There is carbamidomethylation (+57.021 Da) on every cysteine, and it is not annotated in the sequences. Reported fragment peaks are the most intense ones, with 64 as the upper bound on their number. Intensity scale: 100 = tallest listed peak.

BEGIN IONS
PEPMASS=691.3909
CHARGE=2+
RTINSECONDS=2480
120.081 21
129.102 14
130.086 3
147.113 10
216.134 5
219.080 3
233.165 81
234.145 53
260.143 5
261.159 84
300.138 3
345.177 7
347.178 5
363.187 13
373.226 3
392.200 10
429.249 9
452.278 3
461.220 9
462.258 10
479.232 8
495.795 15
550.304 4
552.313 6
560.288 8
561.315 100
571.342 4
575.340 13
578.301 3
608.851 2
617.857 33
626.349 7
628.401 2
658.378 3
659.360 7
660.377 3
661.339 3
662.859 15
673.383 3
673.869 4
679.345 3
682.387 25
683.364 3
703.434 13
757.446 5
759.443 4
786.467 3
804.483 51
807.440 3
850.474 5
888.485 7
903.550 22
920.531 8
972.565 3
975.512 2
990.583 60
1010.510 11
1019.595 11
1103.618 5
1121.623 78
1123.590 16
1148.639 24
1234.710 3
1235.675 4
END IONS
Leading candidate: FLMSVTKLVESK, almost certain
Modifications: none | Formula: C63H108N14O18S | Mass error: -1.0 ppm | Intensity explained: 87% | Bond coverage: 11 of 11 | Neutral mass: 1380.767 Da
Peaks accounted for:
immonium F: 120.08
y1-H2O: 129.10
y1-NH3: 130.09
y1: 147.11
y2-H2O: 216.13
internal MS: 219.08
a2: 233.17
y2: 234.15
b2: 261.16
y3-H2O: 345.18
y3: 363.19
b3: 392.20
y8++: 452.28
b4-H2O: 461.22
y4: 462.26
b4: 479.23
y9++: 495.80
a5: 550.30
y10-H2O++: 552.31
b5-H2O: 560.29
y10++: 561.32
y5: 575.34
b5: 578.30
y11-H2O++: 608.85
y11++: 617.86
b6-H2O: 661.34
b6: 679.35
parent-H2O++: 682.39
y6: 703.43
y7-H2O: 786.47
y7: 804.48
b7: 807.44
y8: 903.55
b8: 920.53
y9-H2O: 972.57
y9: 990.58
b9: 1019.60
y10-H2O: 1103.62
y10: 1121.62
b10: 1148.64
y11: 1234.71
b11: 1235.68

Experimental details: Peptide fragmentation: HCD. Material: synthetic peptides.